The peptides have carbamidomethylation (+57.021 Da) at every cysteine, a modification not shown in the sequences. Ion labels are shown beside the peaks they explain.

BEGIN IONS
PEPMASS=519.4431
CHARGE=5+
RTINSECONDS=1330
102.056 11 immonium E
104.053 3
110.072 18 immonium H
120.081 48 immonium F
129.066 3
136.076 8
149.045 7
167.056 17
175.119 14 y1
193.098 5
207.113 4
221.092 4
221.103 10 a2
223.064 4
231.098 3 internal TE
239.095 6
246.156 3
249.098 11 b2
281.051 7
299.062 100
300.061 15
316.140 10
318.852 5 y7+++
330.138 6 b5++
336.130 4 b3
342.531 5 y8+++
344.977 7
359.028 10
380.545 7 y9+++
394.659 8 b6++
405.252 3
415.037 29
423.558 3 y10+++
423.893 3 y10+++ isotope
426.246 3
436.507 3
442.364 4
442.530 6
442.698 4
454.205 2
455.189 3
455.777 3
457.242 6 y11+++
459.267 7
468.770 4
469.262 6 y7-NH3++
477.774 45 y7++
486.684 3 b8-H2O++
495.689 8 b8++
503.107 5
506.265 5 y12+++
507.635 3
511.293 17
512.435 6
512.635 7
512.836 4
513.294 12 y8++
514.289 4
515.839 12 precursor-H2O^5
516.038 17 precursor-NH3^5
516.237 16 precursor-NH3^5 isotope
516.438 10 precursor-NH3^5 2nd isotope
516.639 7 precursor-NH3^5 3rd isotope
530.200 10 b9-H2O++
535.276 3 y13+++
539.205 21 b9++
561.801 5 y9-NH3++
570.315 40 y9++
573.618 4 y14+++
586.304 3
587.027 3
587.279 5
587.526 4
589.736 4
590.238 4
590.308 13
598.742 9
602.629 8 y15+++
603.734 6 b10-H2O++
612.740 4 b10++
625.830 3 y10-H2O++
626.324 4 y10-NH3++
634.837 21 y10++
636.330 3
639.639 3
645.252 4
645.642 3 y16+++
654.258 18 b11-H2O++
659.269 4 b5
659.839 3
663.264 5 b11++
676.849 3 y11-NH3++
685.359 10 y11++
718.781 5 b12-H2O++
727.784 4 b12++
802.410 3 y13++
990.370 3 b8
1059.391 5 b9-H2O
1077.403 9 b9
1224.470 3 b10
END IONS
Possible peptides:
- (pyro)-QHSWHESDSFTENAPCRPLRR, probability 0.99
Modifications: cyclisation to pyroglutamate on the N-terminus | Molecular formula: C110H161N37O35S | Error: +4.4 ppm | Backbone bonds with an ion: 13 of 20 | Protein match: G patch domain-containing protein 2-like (GPATCH2L, Q9NWQ4)

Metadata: Material from Homo sapiens was analysed. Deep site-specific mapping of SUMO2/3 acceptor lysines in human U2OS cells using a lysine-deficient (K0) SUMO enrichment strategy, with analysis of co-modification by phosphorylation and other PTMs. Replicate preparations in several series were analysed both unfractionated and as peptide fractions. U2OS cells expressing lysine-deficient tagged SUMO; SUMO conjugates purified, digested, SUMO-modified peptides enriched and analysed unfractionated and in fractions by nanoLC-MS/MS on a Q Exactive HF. Sample conditions: strain: U2OS; material: cells; method: Q Exactive HF; fraction: F5. Proteins were subjected to digestion with trypsin. How were the ions fragmented? By HCD.